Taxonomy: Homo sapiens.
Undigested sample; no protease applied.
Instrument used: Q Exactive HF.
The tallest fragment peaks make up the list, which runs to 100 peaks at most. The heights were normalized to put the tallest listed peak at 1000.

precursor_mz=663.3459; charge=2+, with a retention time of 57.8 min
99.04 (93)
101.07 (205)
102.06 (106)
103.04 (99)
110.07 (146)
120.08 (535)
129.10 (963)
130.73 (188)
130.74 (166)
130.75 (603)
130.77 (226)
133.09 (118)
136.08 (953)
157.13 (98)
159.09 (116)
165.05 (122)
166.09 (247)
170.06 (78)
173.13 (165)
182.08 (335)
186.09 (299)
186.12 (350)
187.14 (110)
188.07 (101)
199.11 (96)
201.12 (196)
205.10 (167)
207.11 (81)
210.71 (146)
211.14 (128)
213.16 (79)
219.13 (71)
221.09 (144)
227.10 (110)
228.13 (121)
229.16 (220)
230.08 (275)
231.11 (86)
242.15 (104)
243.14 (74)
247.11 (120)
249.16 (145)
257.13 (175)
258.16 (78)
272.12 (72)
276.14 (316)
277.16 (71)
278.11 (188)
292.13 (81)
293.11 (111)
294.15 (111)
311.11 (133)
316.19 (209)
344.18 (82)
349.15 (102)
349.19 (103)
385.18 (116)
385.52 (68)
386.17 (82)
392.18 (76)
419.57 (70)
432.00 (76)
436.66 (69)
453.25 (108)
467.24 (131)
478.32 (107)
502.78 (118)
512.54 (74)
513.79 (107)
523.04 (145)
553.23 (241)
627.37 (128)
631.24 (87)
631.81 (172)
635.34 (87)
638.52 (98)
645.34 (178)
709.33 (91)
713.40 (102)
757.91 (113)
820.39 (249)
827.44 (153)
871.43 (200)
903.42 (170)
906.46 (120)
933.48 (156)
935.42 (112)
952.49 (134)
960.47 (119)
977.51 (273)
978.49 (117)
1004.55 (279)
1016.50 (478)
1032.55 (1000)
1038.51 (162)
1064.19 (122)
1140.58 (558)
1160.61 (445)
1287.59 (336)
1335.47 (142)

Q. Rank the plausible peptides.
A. GKYAERDIVQF, 99%

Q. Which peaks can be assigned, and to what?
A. 166.09 y1 +F, 294.15 y2 +Q, 977.51 y8, 1140.58 y9 +Y, 186.12 b2 +GK, 349.19 b3 +Y, 820.39 b7, 933.48 b8 +I, 467.24 b8(2+), 1032.55 b9 +V, 1160.61 b10 +Q, 276.14 y2-H2O, 960.47 y8-NH3, 344.18 b6-H2O(2+), 1004.55 a9, 101.07 immonium Q, 102.06 immonium E, 120.08 immonium F, 136.08 immonium Y

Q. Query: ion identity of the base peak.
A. The ion b9 accounts for m/z 1032.55: the first 9 residues (GKYAERDIV), charge 1+.

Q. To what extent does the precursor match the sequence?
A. That is an error of -0.2 ppm, since the calculated m/z is 663.3461.

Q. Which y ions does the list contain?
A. y1, y2, y8 and y9.

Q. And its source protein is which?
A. Copine-8 (CPNE8, Q86YQ8), residues 493 to 503.